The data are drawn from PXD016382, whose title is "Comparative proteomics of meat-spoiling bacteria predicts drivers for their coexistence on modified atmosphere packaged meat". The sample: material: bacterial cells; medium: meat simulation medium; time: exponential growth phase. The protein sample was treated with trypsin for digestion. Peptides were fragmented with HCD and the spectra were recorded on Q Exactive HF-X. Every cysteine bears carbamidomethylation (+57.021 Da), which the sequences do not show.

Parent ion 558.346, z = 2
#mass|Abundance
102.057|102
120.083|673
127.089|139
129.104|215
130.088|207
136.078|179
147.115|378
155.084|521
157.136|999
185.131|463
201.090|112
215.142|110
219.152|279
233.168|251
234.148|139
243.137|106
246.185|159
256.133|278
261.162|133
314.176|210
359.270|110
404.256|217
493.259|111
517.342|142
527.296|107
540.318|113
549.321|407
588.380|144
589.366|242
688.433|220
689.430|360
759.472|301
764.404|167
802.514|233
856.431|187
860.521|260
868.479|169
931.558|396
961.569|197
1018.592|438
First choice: AIELTALGLSK
P(correct): 99%
PTMs: none
Peak annotations: y1 147.115 | y2 234.148 | y4 404.256 | y5 517.342 | y6 588.380 | y7 689.430 | y8 802.514 | y9 931.558 | b2 185.131 | b3 314.176 | y1-H2O 129.104 | y1-NH3 130.088 | a2 157.136 | int(LT) 215.142 | int(IE) 243.137 | imm(E) 102.057